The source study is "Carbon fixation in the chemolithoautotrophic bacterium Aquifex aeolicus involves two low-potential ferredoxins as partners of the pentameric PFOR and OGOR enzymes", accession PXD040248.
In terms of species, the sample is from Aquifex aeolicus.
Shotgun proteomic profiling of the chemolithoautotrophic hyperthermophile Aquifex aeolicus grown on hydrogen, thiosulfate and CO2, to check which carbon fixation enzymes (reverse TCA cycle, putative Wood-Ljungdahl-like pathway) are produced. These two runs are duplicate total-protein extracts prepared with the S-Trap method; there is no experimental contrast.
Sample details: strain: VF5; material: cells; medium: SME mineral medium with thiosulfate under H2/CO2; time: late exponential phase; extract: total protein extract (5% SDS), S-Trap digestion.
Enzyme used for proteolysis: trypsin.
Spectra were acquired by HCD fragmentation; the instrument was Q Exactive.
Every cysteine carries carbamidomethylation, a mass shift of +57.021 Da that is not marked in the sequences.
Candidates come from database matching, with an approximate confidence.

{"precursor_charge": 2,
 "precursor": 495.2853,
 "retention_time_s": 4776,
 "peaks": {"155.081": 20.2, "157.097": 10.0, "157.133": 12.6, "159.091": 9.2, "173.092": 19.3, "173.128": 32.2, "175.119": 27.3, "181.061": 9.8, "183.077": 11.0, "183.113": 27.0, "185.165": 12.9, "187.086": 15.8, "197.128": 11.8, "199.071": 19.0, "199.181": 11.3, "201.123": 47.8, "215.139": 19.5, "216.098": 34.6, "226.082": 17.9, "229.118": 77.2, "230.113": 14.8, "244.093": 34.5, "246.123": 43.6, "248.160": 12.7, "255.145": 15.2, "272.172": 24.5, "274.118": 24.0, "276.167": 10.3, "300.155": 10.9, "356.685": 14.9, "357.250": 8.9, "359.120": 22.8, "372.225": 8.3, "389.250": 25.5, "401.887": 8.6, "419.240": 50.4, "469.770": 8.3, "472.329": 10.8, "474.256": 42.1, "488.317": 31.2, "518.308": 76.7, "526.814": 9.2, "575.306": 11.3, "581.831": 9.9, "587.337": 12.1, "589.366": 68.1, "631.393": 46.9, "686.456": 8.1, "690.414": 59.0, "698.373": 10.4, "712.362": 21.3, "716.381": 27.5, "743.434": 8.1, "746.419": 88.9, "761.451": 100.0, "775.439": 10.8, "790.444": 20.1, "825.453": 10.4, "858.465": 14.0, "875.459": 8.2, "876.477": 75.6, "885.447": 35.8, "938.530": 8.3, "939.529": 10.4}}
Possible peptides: {"LDATTVLTR": 0.99}
Chemical formula: C42H76N12O15
Calculated mass: 988.5553 Da
Mass error: +0.7 ppm
Share of listed intensity explained: 35%
Cleavages seen: 8 of 8
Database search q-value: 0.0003
From protein: ATP synthase subunit beta (atpD, O67828)
Position in protein: 330-338
Organism: Aquifex aeolicus
Specificity: one end was not made by the enzyme
Peak assignments: y(1) at 175.119 | a(2) at 201.123 | b(2) at 229.118 | y(2) at 276.167 | b(3) at 300.155 | y(3)-NH3 at 372.225 | y(3) at 389.250 | y(4) at 488.317 | y(5) at 589.366 | y(6) at 690.414 | y(7)-H2O at 743.434 | y(7) at 761.451 | y(8)-H2O at 858.465 | y(8) at 876.477